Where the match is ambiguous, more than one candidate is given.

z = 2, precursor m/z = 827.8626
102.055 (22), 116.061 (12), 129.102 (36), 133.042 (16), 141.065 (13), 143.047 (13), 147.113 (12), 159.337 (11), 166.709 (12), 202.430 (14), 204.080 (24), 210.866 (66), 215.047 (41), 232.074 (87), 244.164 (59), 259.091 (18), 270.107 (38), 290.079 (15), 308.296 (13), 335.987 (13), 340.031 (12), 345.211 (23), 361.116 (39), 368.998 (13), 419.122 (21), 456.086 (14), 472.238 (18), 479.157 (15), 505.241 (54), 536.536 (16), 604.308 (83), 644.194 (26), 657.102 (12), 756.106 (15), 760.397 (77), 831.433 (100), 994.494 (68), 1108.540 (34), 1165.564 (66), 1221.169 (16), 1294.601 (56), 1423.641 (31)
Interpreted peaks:
147.113	y(1) +K
244.164	y(2) +P
345.211	y(3) +T
505.241	y(4) +C[Carbamidomethyl]
604.308	y(5) +V
760.397	y(7) +GV
831.433	y(8) +A
994.494	y(9) +Y
1108.540	y(10) +N
1165.564	y(11) +G
1294.601	y(12) +E
1423.641	y(13) +E
232.074	b(2) +AC[Carbamidomethyl]
361.116	b(3) +E
129.102	y(1)-H2O
644.194	b(6)-NH3
204.080	a(2)
259.091	internal EE
290.079	internal C[Carbamidomethyl]E
419.122	internal C[Carbamidomethyl]EE
102.055	imm(E)
133.042	imm(C(cam))
Sequence: AC[Carbamidomethyl]EEGNYAGVVC[Carbamidomethyl]TPK
Match probability: 99%
Modifications: carbamidomethylation on C2 and carbamidomethylation on C12
Chemical formula: C68H107N19O25S2
Calculated mass: 1653.7127 Da
Matched intensity: 72%
Cleavages seen: 12 of 14
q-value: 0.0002
Precursor neutral mass: 1653.711 Da
Peptide ends: one end was not made by the enzyme

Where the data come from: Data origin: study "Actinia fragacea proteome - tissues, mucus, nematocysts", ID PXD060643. Sample from Actinia fragacea. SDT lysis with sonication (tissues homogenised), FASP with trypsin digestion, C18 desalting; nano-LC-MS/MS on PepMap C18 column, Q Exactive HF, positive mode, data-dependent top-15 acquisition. For digestion, trypsin was used. The instrument in this experiment was Q Exactive HF.